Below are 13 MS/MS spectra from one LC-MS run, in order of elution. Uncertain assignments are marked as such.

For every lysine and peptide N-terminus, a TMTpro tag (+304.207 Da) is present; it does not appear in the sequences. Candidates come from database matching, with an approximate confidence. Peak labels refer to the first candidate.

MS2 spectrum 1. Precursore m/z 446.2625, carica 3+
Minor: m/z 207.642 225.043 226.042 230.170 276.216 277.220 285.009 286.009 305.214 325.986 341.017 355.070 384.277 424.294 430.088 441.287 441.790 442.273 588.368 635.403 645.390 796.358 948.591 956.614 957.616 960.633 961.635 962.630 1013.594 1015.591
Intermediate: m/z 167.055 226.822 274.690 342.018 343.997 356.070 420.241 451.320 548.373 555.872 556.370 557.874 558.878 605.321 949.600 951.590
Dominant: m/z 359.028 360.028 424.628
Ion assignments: 451.320 is y1; 548.373 is y2; 274.690 is y2(2+); 635.403 is y3; 420.241 is b1; 605.321 is b3; 305.214 is tag ion
Leading candidate: DQGPSPK
Est. probability: 90%
Bonds covered: 5 of 6
Residues whose order the peaks leave open: Q2-G3

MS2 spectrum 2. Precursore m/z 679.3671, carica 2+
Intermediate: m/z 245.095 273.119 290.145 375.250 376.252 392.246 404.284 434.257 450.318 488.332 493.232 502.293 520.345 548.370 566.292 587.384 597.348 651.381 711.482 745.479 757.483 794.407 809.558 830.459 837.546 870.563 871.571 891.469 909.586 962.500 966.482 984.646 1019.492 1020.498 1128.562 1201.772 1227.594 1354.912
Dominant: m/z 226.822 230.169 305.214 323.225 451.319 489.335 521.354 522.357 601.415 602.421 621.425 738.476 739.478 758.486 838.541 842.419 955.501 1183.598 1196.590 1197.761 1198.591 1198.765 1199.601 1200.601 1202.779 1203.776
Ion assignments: 290.145 is y2; 794.407 is y6; 966.482 is y8; 392.246 is b1; 842.419 is b5; 955.501 is b6; 1183.598 is b8; 273.119 is y2-NH3; 305.214 is tag ion
Leading candidate: SATDYLIDR
Est. probability: 90%
Bonds covered: 6 of 8
Residues whose order the peaks leave open: A2-T3, D4-Y5

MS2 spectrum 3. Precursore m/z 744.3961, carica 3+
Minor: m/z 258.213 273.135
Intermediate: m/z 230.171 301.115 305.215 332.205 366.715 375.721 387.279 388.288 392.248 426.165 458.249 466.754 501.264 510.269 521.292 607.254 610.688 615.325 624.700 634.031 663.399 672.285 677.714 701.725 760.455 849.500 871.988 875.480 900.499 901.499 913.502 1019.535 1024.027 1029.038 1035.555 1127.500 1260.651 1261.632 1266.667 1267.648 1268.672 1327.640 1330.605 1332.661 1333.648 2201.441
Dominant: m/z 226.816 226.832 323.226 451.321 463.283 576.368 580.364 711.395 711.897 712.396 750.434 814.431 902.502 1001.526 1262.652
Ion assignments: 451.321 is y1; 580.364 is y2; 814.431 is y4; 913.502 is y5; 392.248 is b1; 463.283 is b2; 576.368 is b3; 760.455 is b5; 875.480 is b6; 1019.535 is b8; 663.399 is y3-CH4SO; 750.434 is y4-CH4SO; 849.500 is y5-CH4SO; 1001.526 is b8-H2O; 305.215 is tag ion
Leading candidate: SALPSDGSIDAVSM(ox)EK
Est. probability: 99%
Bonds covered: 10 of 15
Residues whose order the peaks leave open: P4-S5, G7-S8, I9-A11, S13-M14

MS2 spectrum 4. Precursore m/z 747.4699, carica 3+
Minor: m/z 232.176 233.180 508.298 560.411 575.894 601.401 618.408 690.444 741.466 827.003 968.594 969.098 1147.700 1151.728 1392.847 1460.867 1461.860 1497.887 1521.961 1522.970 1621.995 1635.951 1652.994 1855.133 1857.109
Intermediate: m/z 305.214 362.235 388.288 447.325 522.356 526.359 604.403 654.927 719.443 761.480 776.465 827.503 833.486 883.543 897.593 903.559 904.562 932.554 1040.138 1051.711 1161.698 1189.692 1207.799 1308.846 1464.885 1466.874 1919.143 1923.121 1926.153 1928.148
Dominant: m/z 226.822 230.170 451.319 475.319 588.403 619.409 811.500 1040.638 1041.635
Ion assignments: 451.319 is y1; 522.356 is y2; 619.409 is y3; 1051.711 is y4; 526.359 is y4(2+); 575.894 is y5(2+); 1207.799 is y6; 604.403 is y6(2+); 1308.846 is y7; 654.927 is y7(2+); 1521.961 is y10; 761.480 is y10(2+); 1652.994 is y11; 827.003 is y11(2+); 883.543 is y12(2+); 362.235 is b1; 475.319 is b2; 588.403 is b3; 719.443 is b4; 776.465 is b5; 833.486 is b6; 932.554 is b7; 1189.692 is b10; 1621.995 is b11; 811.500 is b11(2+); 601.401 is y3-H2O; 447.325 is a2; 560.411 is a3; 904.562 is a7; 1161.698 is a10; 741.466 is precursor-H2O(3+); 690.444 is internal TGVK; 305.214 is tag ion; 827.503 is y11(2+) iso1; 1522.970 is y10 iso1
Leading candidate: GILMGGVTGVKPAK
Est. probability: 99%
Bonds covered: 13 of 13
Residues whose order the peaks leave open: none

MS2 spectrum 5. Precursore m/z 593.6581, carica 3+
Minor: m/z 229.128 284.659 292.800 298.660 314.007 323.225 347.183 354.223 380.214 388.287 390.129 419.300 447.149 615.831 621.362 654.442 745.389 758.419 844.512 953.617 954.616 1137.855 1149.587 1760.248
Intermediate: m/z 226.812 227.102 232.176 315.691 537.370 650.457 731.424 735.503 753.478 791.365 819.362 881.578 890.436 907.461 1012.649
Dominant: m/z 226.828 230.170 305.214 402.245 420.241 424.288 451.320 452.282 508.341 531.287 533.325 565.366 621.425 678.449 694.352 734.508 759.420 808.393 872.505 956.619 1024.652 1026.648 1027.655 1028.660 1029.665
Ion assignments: 402.245 is y4; 531.287 is y5; 694.352 is y6; 808.393 is y7; 907.461 is y8; 1149.587 is y10; 420.241 is b1; 533.325 is b2; 759.420 is b4; 872.505 is b5; 229.128 is y2-NH3; 791.365 is y7-NH3; 890.436 is y8-NH3; 731.424 is a4; 844.512 is a5; 305.214 is tag ion
Leading candidate: DIPELVNYEGVAR
Est. probability: 99%
Bonds covered: 9 of 12
Residues whose order the peaks leave open: G10-R13

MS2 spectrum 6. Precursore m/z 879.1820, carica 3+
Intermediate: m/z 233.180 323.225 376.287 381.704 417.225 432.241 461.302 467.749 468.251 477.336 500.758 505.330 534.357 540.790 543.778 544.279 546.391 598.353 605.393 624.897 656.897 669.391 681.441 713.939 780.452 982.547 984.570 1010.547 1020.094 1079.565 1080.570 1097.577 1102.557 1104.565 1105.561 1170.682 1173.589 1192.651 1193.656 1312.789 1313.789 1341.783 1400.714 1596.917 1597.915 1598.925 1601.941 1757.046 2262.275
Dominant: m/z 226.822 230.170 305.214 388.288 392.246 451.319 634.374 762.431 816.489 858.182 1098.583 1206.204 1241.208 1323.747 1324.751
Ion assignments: 451.319 is y1; 598.353 is y2; 669.391 is y3; 1312.789 is y6; 656.897 is y6(2+); 392.246 is b1; 505.330 is b2; 634.374 is b3; 762.431 is b4; 1010.547 is b6; 1097.577 is b7; 1323.747 is b9; 534.357 is y2-CH4SO; 605.393 is y3-CH4SO; 816.489 is y5-CH4SO; 624.897 is y6-CH4SO(2+); 1079.565 is b7-H2O; 1192.651 is b8-H2O; 477.336 is a2; 982.547 is a6; 305.214 is tag ion; 1080.570 is b7-H2O iso1; 1098.583 is b7 iso1; 1193.656 is b8-H2O iso1; 1313.789 is y6 iso1; 1324.751 is b9 iso1
Leading candidate: SIEQTFSIIKPNAM(ox)K
Est. probability: 98%
Bonds covered: 10 of 14
Residues whose order the peaks leave open: T5-F6, K10-N12

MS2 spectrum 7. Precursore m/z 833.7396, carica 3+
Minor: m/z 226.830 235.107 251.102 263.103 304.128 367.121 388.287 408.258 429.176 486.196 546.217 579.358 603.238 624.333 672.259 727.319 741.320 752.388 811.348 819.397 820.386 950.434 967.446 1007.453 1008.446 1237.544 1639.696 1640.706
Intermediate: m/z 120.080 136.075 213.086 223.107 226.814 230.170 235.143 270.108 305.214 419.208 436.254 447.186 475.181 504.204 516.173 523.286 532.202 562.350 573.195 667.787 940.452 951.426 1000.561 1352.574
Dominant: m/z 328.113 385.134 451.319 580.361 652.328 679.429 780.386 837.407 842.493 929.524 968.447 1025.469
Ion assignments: 451.319 is y1; 580.361 is y2; 679.429 is y3; 842.493 is y4; 929.524 is y5; 1000.561 is y6; 436.254 is b1; 523.286 is b2; 652.328 is b3; 780.386 is b4; 837.407 is b5; 968.447 is b6; 1025.469 is b7; 1237.544 is b9; 1352.574 is b10; 562.350 is y2-H2O; 819.397 is b5-H2O; 820.386 is b5-NH3; 950.434 is b6-H2O; 951.426 is b6-NH3; 1007.453 is b7-H2O; 1008.446 is b7-NH3; 1639.696 is b13-H2O; 408.258 is a1; 624.333 is a3; 752.388 is a4; 940.452 is a6; 213.086 is internal PD; 223.107 is internal SY-CO; 235.107 is internal DF-CO; 251.102 is internal SY; 263.103 is internal DF; 270.108 is internal GPD; 328.113 is internal PDD; 385.134 is internal GPDD; 475.181 is internal PDDF; 546.217 is internal PDDFA; 120.080 is immonium F; 136.075 is immonium Y; 305.214 is tag ion; 1640.706 is b13-H2O iso1
Leading candidate: MSEQGMGPDDFASYVEK
Est. probability: 99%
Bonds covered: 15 of 16
Residues whose order the peaks leave open: P8-D9

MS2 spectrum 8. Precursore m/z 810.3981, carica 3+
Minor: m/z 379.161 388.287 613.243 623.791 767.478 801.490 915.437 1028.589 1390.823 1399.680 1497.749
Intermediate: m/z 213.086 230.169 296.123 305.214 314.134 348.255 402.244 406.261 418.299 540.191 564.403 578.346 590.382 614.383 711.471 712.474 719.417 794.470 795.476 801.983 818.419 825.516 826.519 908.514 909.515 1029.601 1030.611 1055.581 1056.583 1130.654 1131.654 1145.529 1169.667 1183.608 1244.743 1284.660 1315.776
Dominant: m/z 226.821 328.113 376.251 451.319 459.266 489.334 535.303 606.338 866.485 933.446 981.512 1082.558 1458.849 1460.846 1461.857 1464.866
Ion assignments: 402.244 is y4; 459.266 is y5; 719.417 is y7; 866.485 is y8; 981.512 is y9; 1082.558 is y10; 1183.608 is y11; 1284.660 is y12; 1399.680 is y13; 406.261 is b1; 535.303 is b2; 606.338 is b3; 818.419 is b5; 933.446 is b6; 1145.529 is b8; 915.437 is b6-H2O; 578.346 is a3; 213.086 is internal PD; 296.123 is internal PDT-H2O; 314.134 is internal PDT; 328.113 is internal PDD; 540.191 is internal PDDPD; 305.214 is tag ion
Leading candidate: TEAPDDPDTTTDFLFGGGLR
Est. probability: 99%
Bonds covered: 14 of 19
Residues whose order the peaks leave open: P4-D5, L14-F15, G17-R20

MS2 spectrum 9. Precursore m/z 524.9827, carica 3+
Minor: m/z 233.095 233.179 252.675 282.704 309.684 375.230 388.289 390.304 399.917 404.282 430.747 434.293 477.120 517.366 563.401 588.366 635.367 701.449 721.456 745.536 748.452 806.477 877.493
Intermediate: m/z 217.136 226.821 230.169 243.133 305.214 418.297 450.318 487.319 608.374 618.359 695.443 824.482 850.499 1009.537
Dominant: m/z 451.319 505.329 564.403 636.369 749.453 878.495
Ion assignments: 451.319 is y1; 564.403 is y2; 282.704 is y2(2+); 695.443 is y3; 824.482 is y4; 418.297 is b1; 505.329 is b2; 636.369 is b3; 749.453 is b4; 878.495 is b5; 1009.537 is b6; 434.293 is y1-NH3; 806.477 is y4-H2O; 487.319 is b2-H2O; 618.359 is b3-H2O; 390.304 is a1; 608.374 is a3; 721.456 is a4; 850.499 is a5; 243.133 is internal LE; 305.214 is tag ion
Leading candidate: ISMLEMLK
Est. probability: 65%
Other possibilities: ISMLEMIK (35%)
Mass alone cannot separate the I and L versions.

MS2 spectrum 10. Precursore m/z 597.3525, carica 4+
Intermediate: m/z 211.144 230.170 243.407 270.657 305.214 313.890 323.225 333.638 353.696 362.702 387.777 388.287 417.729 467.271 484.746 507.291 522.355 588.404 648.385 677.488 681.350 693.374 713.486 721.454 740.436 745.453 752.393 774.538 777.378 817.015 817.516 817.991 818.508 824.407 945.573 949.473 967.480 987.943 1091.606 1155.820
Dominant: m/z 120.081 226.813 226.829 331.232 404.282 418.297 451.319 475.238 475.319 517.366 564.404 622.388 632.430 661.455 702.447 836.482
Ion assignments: 451.319 is y1; 564.404 is y2; 661.455 is y3; 331.232 is y3(2+); 774.538 is y4; 387.777 is y4(2+); 404.282 is b1; 475.319 is b2; 622.388 is b3; 721.454 is b4; 836.482 is b5; 1091.606 is b8; 211.144 is internal LP; 120.081 is immonium F; 305.214 is tag ion
Leading candidate: VAFVDPASTSGYLLPLK
Est. probability: 99%
Bonds covered: 10 of 16
Residues whose order the peaks leave open: P6-S8, T9-L13

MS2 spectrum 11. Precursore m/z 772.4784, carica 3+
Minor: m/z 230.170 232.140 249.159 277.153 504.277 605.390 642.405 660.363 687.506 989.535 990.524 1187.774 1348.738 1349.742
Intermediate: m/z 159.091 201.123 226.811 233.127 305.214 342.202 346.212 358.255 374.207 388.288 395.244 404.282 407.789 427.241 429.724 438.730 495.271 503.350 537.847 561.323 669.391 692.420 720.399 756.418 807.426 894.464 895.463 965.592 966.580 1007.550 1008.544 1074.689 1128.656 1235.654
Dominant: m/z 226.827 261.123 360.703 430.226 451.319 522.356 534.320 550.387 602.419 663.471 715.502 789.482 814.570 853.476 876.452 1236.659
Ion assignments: 451.319 is y1; 550.387 is y2; 663.471 is y3; 965.592 is y6; 1128.656 is y7; 404.282 is b1; 503.350 is b2; 602.419 is b3; 715.502 is b4; 814.570 is b5; 1074.689 is b7; 1187.774 is b8; 687.506 is a4; 374.207 is internal PYI; 305.214 is tag ion
Leading candidate: VVVIVPYIYSSQLVK
Est. probability: 99%
Bonds covered: 11 of 14
Residues whose order the peaks leave open: P6-Y7, S10-Q12
Likely co-fragmented peptide: TGAWSSLLDIIPSM(ox)AK (3+), giving 522.356 is y2; 534.320 is b3; 669.391 is y3; 720.399 is b4; 756.418 is y4; 807.426 is b5; 853.476 is y5; 894.464 is b6; 1007.550 is b7; 1235.654 is b9; 1348.738 is b10

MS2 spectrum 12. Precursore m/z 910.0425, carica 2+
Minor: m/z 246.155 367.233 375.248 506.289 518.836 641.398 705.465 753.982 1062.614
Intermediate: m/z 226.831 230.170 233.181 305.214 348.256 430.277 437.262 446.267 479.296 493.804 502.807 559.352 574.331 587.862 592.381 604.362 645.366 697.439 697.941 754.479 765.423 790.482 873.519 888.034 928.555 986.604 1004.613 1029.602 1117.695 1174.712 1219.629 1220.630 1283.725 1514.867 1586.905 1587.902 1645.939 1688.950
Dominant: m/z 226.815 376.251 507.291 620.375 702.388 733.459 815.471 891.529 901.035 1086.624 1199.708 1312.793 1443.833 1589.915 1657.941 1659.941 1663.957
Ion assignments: 246.155 is y2; 430.277 is y4; 574.331 is y6; 645.366 is y7; 702.388 is y8; 815.471 is y9; 928.555 is y10; 1029.602 is y11; 1086.624 is y12; 1199.708 is y13; 1312.793 is y14; 1443.833 is y15; 376.251 is b1; 507.291 is b2; 620.375 is b3; 733.459 is b4; 790.482 is b5; 891.529 is b6; 1004.613 is b7; 1117.695 is b8; 1174.712 is b9; 873.519 is b6-H2O; 986.604 is b7-H2O; 348.256 is a1; 479.296 is a2; 592.381 is a3; 705.465 is a4; 901.035 is precursor-H2O(2+); 305.214 is tag ion
Leading candidate: AMLLGTLLGAGSALAR
Est. probability: 99%
Bonds covered: 12 of 15
Residues whose order the peaks leave open: G11-S12, A13-L14, A15-R16

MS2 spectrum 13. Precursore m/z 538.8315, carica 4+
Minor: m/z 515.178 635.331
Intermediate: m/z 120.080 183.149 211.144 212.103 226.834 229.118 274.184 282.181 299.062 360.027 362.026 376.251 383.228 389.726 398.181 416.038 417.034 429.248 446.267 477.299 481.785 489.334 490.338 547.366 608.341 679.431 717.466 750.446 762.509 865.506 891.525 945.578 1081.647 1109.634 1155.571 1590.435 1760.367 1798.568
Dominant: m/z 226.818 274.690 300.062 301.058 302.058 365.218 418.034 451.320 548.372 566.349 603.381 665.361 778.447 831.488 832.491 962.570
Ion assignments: 451.320 is y1; 548.372 is y2; 274.690 is y2(2+); 762.509 is y4; 477.299 is b2; 608.341 is b3; 665.361 is b4; 778.447 is b5; 891.525 is b6; 962.570 is b7; 1109.634 is b8; 679.431 is y10-NH3(2+); 750.446 is a5; 282.181 is internal PLA; 383.228 is internal PLAT; 429.248 is internal LAFP; 120.080 is immonium F
Leading candidate: TAMGILAFPLATLPK
Est. probability: 99%
Bonds covered: 10 of 14
Residues whose order the peaks leave open: T1-A2, P9-A11, T12-L13

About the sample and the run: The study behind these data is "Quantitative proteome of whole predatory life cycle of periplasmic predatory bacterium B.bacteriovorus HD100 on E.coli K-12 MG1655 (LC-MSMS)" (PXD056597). In terms of species, the sample is from Bdellovibrio bacteriovorus HD100. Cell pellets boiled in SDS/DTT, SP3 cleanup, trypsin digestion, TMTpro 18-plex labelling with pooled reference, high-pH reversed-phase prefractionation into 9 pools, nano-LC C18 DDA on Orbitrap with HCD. Sample conditions: strain: HD100 and K-12 MG1655; material: cell pellet; genotype: wild type; medium: Ca/HEPES buffer. The protein sample was treated with trypsin for digestion. Spectra from Orbitrap Fusion Lumos.